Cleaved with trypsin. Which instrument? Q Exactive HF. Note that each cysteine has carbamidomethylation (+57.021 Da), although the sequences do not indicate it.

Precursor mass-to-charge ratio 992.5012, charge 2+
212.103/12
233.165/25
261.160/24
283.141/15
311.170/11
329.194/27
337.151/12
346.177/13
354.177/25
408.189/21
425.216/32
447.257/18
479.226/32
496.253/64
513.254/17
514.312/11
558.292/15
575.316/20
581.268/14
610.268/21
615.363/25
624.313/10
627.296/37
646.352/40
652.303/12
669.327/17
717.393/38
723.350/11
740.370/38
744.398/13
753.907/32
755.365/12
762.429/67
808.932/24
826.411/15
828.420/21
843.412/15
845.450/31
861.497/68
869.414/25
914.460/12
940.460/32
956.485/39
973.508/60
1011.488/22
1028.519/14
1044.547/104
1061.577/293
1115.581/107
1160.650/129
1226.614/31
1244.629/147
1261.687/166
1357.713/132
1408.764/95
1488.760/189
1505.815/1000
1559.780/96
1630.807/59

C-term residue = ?
Lysine, i.e. K.

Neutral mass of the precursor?
The value is 1982.988 Da, the product of (m/z − 1.00728) and 2.

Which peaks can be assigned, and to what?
[(212.103, "b_2+"), (283.141, "b_3+"), (311.170, "internal PAAA"), (337.151, "b_4-NH3+"), (354.177, "b_4+"), (408.189, "b_5-NH3+"), (425.216, "b_5+"), (447.257, "y_5+"), (479.226, "b_6-NH3+"), (496.253, "b_6+"), (513.254, "internal PAAAAM"), (558.292, "y_12++"), (575.316, "y_6+"), (610.268, "b_7-NH3+"), (627.296, "b_7+"), (646.352, "y_7+"), (717.393, "y_8+"), (723.350, "b_8-NH3+"), (740.370, "b_8+"), (828.420, "y_9-NH3+"), (845.450, "y_9+"), (869.414, "b_9+"), (940.460, "b_10+"), (956.485, "y_10-NH3+"), (973.508, "y_10+"), (1011.488, "b_11+"), (1044.547, "y_11+"), (1115.581, "y_12+"), (1226.614, "y_13-H2O+"), (1244.629, "y_13+"), (1357.713, "y_14+"), (1488.760, "y_15+"), (1559.780, "y_16+"), (1630.807, "y_17+")]

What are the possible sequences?
NPAAAAMLEAAQQAAQAAASK
Estimated confidence: very strong, 99%
Apparently also in the isolation window: FLSQPFTVAEVFTGKPGR (2+, m/z 991.03): b_2+ 261.160, y_3+ 329.194, y_5+ 514.312, y_6+ 615.363, y_7+ 762.429, y_8+ 861.497, y_10+ 1061.577, y_11+ 1160.650, y_12+ 1261.687, y_13+ 1408.764, y_14+ 1505.815